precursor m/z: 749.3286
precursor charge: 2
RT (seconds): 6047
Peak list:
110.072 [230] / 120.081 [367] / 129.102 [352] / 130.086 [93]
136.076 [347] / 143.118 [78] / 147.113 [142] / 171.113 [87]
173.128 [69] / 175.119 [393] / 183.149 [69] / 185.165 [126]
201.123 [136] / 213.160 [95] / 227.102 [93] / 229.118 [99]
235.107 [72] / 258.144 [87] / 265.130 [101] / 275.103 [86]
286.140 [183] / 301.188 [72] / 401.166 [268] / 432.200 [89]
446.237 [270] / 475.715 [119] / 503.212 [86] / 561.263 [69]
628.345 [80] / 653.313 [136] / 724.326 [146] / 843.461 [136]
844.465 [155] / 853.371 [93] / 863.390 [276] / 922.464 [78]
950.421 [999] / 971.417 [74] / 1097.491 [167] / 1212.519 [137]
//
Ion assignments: y1+ +R 175.119 | y4+ +GVD 446.237 | y5+ +D 561.263 | y6+ +Y 724.326 | y7+ +E 853.371 | y8+ +P 950.421 | y8++ 475.715 | y9+ +F 1097.491 | y10+ +D 1212.519 | b3+ +DGL 286.140 | b4+ +D 401.166 | a3+ 258.144 | internal-GL-CO 143.118 | internal-GL 171.113 | internal-LD-CO 201.123 | internal-PE 227.102 | internal-LD 229.118 | F immonium 120.081 | Y immonium 136.076
Proposed sequence: DGLDFPEYDGVDR - firm, 99%
Calculated monoisotopic mass: 1496.6420 Da | Bond coverage: 8 of 12 | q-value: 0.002 | Protein match: Calsequestrin-1 (Casq1, O09165) | Observed mass: 1496.643 Da | Termini: one end was not made by the enzyme

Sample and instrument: The sample analysed here came from Mus musculus. The sample: genotype: wild type; material: skeletal muscle; extract: integral membrane fraction (carbonate-extracted); time: adult. Proteolysis was carried out with trypsin.